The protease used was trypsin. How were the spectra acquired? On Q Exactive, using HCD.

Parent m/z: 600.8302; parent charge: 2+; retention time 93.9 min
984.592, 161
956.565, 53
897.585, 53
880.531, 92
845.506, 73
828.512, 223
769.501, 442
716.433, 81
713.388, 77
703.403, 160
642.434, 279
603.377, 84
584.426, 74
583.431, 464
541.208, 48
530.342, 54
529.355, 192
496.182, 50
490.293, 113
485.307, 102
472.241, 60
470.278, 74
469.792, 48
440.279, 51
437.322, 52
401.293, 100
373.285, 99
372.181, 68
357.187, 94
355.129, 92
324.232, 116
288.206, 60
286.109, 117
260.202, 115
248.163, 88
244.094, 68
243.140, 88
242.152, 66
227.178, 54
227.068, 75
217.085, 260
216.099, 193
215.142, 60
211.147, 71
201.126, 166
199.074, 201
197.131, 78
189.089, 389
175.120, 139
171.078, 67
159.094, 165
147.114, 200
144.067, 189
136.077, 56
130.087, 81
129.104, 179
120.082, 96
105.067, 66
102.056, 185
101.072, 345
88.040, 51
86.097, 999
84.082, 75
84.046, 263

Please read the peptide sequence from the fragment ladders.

Precursor: m/z 600.8302; charge: 2+; neutral mass: 1199.646 Da.

y ladder (C-terminus first), start = water + proton (19.018):
y1 175.120: +156.102 = R
y2 288.206: +113.086 = L/I
y3 401.293: +113.087 = L/I
y4 529.355: +128.062 = Q
y5 642.434: +113.079 = L/I
y6 828.512: +186.078 = W
y7 956.565: +128.053 = Q
From the end of the y ladder to the whole peptide (MH+): 244.09 = a gap, perhaps D + E, or M(+15.99) + P

From these steps alone: (244.09 Da)QWLQLLR. Read L as L or I.

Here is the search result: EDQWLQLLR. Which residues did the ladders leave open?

- ED: calculated 244.070, observed 244.09
The peptide's calculated mass is 1199.630 Da.

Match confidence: confident, 99%
Assigned peaks: 86.097 = L/I immonium, 101.072 = Q immonium, 642.434 = y5, 84.046 = E-H2O immonium, 217.085 = a2, 828.512 = y6, 529.355 = y4, 102.056 = a1, 159.094 = W immonium, 175.120 = y1, 401.293 = y3, 355.129 = b3-H2O, 227.068 = b2-H2O, 470.278 = y7-NH3++, 288.206 = y2, 956.565 = y7, 88.040 = D immonium, 541.208 = b4-H2O